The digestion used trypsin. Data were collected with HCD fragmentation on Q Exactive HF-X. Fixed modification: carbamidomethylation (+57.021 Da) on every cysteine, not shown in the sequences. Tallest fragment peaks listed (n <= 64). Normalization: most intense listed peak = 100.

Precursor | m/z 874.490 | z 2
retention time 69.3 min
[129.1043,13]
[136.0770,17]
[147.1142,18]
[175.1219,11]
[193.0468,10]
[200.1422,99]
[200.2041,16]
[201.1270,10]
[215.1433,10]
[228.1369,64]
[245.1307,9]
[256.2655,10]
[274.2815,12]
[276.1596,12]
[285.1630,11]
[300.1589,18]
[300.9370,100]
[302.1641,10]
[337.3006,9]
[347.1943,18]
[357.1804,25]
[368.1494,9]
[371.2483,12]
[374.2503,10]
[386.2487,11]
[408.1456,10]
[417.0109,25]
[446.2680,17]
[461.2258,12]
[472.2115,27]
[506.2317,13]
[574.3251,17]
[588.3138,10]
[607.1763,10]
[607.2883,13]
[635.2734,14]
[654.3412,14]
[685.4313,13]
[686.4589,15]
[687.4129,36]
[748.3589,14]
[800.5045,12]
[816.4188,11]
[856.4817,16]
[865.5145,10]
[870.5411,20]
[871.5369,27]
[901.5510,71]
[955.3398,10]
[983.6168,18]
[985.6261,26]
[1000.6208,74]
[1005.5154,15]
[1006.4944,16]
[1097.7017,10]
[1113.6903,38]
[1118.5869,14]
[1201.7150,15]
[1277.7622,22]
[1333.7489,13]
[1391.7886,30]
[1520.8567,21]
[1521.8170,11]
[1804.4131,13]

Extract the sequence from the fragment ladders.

Precursor at m/z 874.490 and 2+, hence neutral mass 1746.965 Da.

y series, read from the C-terminus, beginning at water plus a proton (19.018):
y1 147.1142: +128.0964 = K
y2 276.1596: +129.0454 = E
y3 347.1943: +71.0347 = A
y4 446.2680: +99.0737 = V
y5 574.3251: +128.0571 = Q
y6 687.4129: +113.0878 = L/I
y7 800.5045: +113.0916 = L/I
y8 901.5510: +101.0465 = T
y9 1000.6208: +99.0698 = V
y10 1113.6903: +113.0695 = L/I
y12 1391.7886: +278.0983 = a gap that may be D + Y, or F + M (this step gives no order)
The whole peptide (MH+) lies 356.18 above the last y ion, matching an unassigned stretch

The b-ion series, read from the N-terminus, with a start of 1.007 (one proton):
b2 228.1369: +227.1296 = a gap that may be A + R, or L/I + N, or Q + V (this step gives no order)
b3 357.1804: +129.0435 = E
b4 472.2115: +115.0311 = D
b5 635.2734: +163.0619 = Y
b6 748.3589: +113.0855 = L/I

From these steps alone: [227.1296 Da]EDYLVTLLQVAEK. Each L may be isoleucine.

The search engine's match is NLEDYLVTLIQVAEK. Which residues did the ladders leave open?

NL accounts for the 227.1296 gap (calc. 227.127).
Peptide mass: 1746.940 Da (calculated).

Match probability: 99%
Identified fragments: 200.1422 is a2 | 1000.6208 is y9 | 901.5510 is y8 | 228.1369 is b2 | 1113.6903 is y10 | 687.4129 is y6 | 1391.7886 is y12 | 472.2115 is b4 | 357.1804 is b3 | 1520.8567 is y13 | 347.1943 is y3 | 300.1589 is int(VAE) | 147.1142 is y1 | 136.0770 is imm. Y | 446.2680 is y4 | 574.3251 is y5 | 635.2734 is b5 | 748.3589 is b6 | 129.1043 is y1-18 | 800.5045 is y7 | 276.1596 is y2 | 215.1433 is int(TL) | 408.1456 is int(EDY) | 201.1270 is int(VT)